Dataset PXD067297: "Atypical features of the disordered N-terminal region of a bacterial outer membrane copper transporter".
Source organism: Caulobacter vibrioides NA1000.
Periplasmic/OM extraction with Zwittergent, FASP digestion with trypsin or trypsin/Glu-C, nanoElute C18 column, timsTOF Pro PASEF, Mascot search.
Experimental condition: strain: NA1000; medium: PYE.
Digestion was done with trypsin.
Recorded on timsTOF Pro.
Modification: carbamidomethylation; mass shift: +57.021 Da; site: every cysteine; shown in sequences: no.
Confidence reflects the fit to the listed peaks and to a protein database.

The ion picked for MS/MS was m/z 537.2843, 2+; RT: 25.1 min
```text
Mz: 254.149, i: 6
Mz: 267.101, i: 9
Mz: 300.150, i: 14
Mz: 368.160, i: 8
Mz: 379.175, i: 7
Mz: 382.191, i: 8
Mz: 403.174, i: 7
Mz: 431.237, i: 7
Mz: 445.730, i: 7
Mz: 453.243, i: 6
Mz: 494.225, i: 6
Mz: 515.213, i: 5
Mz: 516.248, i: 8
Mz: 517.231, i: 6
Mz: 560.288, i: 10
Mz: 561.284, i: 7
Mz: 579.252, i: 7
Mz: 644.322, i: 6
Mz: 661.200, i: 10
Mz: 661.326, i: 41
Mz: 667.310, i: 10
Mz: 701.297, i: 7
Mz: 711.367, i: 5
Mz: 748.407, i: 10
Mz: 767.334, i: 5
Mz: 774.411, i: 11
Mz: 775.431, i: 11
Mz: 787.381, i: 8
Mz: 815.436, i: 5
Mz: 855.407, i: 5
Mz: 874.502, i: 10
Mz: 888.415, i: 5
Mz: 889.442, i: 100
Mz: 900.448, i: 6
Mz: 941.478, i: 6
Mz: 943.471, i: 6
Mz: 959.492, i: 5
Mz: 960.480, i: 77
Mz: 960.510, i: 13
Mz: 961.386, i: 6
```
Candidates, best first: {"IAN(+0.98)LTEHFK": "almost certain, 99%"}
PTMs: deamidation on N3
Error: -1.2 ppm
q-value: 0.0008
Protein match: Small ribosomal subunit protein uS15 (rpsO, B8GWZ1)
Taxon: Caulobacter vibrioides
Precursor neutral mass: 1072.554 Da
Interpreted peaks: b3 (300.15); b7-17^2 (382.19); y3 (431.24); y4 (560.29); y5 (661.33); y6 (774.41); y7 (889.44); y8 (960.48)